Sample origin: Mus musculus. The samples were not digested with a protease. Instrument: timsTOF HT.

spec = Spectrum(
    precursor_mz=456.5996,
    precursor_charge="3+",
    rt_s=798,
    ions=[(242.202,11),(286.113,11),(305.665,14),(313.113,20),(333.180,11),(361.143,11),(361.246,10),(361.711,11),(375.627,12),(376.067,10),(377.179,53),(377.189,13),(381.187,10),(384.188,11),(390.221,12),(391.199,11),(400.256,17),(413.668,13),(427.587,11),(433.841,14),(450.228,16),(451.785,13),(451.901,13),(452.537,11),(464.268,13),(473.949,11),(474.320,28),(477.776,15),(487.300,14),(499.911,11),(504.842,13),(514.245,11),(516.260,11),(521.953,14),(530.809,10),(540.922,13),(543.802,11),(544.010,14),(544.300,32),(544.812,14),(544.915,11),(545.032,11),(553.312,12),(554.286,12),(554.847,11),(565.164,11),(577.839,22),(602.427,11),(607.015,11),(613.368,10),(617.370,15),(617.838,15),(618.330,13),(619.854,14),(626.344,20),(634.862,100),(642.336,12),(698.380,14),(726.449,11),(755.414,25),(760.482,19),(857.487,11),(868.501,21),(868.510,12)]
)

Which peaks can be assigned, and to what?
377.18 (y3 +PNF) | 514.25 (y4 +H) | 642.34 (y5 +K) | 755.41 (y6 +I) | 868.50 (y7 +I) | 577.84 (y10^2 +SAK) | 634.86 (y11^2 +N) | 613.37 (b6) | 726.45 (b7 +I) | 626.34 (y11-NH3^2) | 487.30 (b9-H2O^2) | 400.26 (SAKI internal)

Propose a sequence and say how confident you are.
* VNSAKIIKHPNF (very strong)

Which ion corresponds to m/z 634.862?
Ion y11^2 is the peak at m/z 634.862: the last 11 residues (NSAKIIKHPNF), charge 2+.

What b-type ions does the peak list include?
b6 and b7.

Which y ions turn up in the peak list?
y3, y4, y5, y6, y7, y10 and y11.